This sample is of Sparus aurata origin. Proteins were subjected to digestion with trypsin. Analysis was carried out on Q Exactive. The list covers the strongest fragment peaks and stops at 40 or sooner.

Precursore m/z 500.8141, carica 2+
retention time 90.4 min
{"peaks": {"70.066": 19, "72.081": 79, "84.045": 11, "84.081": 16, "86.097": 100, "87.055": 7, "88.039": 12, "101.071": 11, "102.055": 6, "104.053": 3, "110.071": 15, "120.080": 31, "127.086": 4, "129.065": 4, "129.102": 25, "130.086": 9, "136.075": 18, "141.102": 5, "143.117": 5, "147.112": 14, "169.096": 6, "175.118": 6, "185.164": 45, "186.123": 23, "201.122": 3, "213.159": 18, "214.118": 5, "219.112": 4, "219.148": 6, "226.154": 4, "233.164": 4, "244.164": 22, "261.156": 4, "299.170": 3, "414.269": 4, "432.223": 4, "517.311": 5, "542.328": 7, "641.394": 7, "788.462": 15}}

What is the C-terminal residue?
That is lysine (K).

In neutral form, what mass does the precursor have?
It comes to 999.614 Da, via (m/z − 1.00728) × 2.

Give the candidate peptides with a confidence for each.
VLFVQGLPK, 99%

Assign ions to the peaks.
70.07 (P immonium), 72.08 (V immonium), 84.05 (Q-NH3 immonium), 84.08 (K-NH3 immonium), 86.10 (L/I immonium), 101.07 (Q immonium), 120.08 (F immonium), 129.10 (y1-H2O), 130.09 (y1-NH3), 147.11 (y1), 185.16 (a2), 213.16 (b2), 226.15 (y2-H2O), 233.16 (internal LF-CO), 244.16 (y2), 261.16 (internal LF), 299.17 (internal QGL), 414.27 (y4), 432.22 (internal FVQG), 542.33 (y5), 641.39 (y6), 788.46 (y7)

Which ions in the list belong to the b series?
b2.

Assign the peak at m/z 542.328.
The ion y5 accounts for m/z 542.328: the last 5 residues (QGLPK), charge 1+.

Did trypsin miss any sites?
Count: 0.

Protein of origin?
Acyl-CoA synthetase short-chain family member 3, mitochondrial (ACSS3, A0A671XAX6), residues 652 to 660.